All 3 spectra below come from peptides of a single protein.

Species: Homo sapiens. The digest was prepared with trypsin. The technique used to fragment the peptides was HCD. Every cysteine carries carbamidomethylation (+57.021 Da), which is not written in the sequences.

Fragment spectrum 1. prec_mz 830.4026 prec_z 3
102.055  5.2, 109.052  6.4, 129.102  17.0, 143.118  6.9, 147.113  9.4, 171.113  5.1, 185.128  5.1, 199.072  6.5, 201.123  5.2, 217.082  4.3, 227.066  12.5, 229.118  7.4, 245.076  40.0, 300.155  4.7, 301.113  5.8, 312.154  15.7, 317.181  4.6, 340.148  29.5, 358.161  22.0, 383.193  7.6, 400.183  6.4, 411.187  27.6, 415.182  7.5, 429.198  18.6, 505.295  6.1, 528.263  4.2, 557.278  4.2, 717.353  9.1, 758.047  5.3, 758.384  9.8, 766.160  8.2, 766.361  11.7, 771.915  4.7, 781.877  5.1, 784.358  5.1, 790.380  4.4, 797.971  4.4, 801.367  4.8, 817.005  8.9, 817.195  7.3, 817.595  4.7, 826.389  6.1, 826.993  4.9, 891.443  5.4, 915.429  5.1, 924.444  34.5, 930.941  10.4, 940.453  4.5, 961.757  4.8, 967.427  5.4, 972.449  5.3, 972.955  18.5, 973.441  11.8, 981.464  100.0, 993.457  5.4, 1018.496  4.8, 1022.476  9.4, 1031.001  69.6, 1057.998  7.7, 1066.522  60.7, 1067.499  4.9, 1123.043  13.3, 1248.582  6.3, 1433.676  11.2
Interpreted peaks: 147.113 -> y1, 505.295 -> y4, 891.443 -> y7, 1248.582 -> y10, 717.353 -> y12(2+), 781.877 -> y13(2+), 924.444 -> y16(2+), 981.464 -> y17(2+), 1031.001 -> y18(2+), 1066.522 -> y19(2+), 1123.043 -> y20(2+), 245.076 -> b2, 358.161 -> b3, 429.198 -> b4, 528.263 -> b5, 129.102 -> y1-18, 915.429 -> y16-18(2+), 972.449 -> y17-18(2+), 972.955 -> y17-17(2+), 1022.476 -> y18-17(2+), 1057.998 -> y19-17(2+), 227.066 -> b2-18, 340.148 -> b3-18, 411.187 -> b4-18, 102.055 -> a1, 217.082 -> a2, 143.118 -> internal AV-28, 171.113 -> internal AV, 185.128 -> internal IA, 201.123 -> internal DI-28, 229.118 -> internal DI, 300.155 -> internal DIA, 301.113 -> internal NGE, 400.183 -> internal VNGE, 415.182 -> internal GEVE
Top candidate: EDIAVNGEVEGKEEVEQETKEK
Posterior probability: 99%

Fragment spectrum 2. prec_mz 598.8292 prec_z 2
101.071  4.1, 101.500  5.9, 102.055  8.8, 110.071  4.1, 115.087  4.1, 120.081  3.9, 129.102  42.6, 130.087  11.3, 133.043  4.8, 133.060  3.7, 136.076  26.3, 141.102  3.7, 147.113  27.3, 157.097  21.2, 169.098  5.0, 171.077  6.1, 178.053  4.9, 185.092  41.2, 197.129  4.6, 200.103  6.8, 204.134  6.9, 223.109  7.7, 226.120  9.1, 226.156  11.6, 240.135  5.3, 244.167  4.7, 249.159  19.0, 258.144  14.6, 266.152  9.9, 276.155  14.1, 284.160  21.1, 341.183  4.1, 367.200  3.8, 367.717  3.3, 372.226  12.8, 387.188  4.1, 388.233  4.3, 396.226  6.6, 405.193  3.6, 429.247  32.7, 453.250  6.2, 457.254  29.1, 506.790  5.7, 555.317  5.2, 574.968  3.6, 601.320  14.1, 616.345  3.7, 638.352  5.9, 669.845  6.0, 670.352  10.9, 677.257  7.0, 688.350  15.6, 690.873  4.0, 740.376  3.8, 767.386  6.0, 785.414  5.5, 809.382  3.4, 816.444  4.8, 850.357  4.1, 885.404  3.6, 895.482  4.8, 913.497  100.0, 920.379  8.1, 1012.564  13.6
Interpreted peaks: 147.113 -> y1, 276.155 -> y2, 405.193 -> y3, 601.320 -> y5, 688.350 -> y6, 816.444 -> y7, 913.497 -> y8, 457.254 -> y8(2+), 1012.564 -> y9, 506.790 -> y9(2+), 555.317 -> y10(2+), 185.092 -> b2, 284.160 -> b3, 129.102 -> y1-18, 130.087 -> y1-17, 258.144 -> y2-18, 387.188 -> y3-18, 895.482 -> y8-18, 266.152 -> b3-18, 157.097 -> a2, 197.129 -> internal PV, 226.156 -> internal PK, 638.352 -> internal PKSPVE, 102.055 -> imm(E)
Top candidate: SPVPKSPVEEK
Posterior probability: 99%

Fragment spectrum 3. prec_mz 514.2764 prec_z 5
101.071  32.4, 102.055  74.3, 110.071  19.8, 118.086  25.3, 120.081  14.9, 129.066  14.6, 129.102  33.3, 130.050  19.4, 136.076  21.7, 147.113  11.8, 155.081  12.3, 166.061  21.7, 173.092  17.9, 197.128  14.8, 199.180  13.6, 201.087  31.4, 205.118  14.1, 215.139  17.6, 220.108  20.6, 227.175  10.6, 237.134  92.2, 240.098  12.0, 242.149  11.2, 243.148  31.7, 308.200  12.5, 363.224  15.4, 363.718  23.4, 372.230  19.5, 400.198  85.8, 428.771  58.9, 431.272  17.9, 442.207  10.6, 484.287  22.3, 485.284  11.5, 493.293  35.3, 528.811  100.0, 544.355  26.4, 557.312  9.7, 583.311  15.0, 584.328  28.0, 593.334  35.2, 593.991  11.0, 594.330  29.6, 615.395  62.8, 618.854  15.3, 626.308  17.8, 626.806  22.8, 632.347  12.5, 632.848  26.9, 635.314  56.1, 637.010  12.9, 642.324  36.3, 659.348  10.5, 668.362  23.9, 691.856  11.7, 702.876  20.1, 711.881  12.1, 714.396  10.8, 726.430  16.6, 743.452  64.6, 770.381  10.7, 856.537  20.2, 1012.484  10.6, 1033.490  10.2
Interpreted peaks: 147.113 -> y1, 431.272 -> y3, 544.355 -> y4, 615.395 -> y5, 308.200 -> y5(2+), 743.452 -> y6, 372.230 -> y6(2+), 856.537 -> y7, 428.771 -> y7(2+), 493.293 -> y8(2+), 528.811 -> y9(2+), 593.334 -> y10(2+), 714.396 -> y12(2+), 557.312 -> y14(3+), 237.134 -> b2, 400.198 -> b3, 642.324 -> b5, 770.381 -> b6, 1012.484 -> b8, 635.314 -> b10(2+), 691.856 -> b11(2+), 129.102 -> y1-18, 726.430 -> y6-17, 363.718 -> y6-17(2+), 484.287 -> y8-18(2+), 584.328 -> y10-18(2+), 626.308 -> b10-18(2+), 626.806 -> b10-17(2+), 173.092 -> internal EA-28, 201.087 -> internal EA, 242.149 -> internal IQ, 101.071 -> imm(Q), 102.055 -> imm(E), 110.071 -> imm(H), 136.076 -> imm(Y)
Top candidate: VHYLEQQNKEIEAEIQALRQK
Posterior probability: 99%

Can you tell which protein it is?
Neurofilament medium polypeptide (NEFM, P07197).

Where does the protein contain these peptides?
VHYLEQQNKEIEAEIQALRQK (119-139), SPVPKSPVEEK (615-625), EDIAVNGEVEGKEEVEQETKEK (798-819).

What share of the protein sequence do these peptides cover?
Together they cover 54 out of 916 residues (6%).